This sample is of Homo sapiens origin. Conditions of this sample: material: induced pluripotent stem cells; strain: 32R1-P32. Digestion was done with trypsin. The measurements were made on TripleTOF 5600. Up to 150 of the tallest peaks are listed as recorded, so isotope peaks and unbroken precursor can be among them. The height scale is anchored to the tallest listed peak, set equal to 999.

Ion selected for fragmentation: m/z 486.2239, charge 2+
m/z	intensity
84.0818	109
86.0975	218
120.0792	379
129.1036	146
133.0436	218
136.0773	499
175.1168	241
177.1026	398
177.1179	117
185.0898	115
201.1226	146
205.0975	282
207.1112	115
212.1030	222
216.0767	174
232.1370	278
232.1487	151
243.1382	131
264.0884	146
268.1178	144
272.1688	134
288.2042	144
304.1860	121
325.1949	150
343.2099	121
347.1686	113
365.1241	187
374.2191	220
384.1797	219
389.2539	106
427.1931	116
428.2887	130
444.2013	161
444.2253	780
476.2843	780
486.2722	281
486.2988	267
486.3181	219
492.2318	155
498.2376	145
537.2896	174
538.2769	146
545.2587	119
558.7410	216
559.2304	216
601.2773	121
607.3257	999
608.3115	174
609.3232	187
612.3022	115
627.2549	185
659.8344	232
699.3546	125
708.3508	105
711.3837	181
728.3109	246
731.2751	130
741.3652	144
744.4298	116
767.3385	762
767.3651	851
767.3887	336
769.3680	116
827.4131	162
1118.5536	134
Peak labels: 175.1168 y1 +R, 288.2042 y2 +L, 389.2539 y3 +T, 476.2843 y4 +S, 607.3257 y5 +M, 767.3651 y6 +C[Carbamidomethyl], 384.1797 y6^2, 205.0975 b2 +GF, 365.1241 b3 +C[Carbamidomethyl], 177.1026 a2, 86.0975 immonium L/I, 120.0792 immonium F, 133.0436 immonium C(cam)
Best match: GFC[Carbamidomethyl]MSTLR
Probability correct: 99%
Modified residues: carbamidomethylation on C3; Elemental formula: C40H66N12O12S2; Error: -3.3 ppm; Explained intensity: 33%; Bond coverage: 6 of 7; Protein: WD repeat-containing protein 48 (WDR48, Q8TAF3); Precursor neutral mass: 970.433 Da; Residues whose order the peaks leave open: G1-F2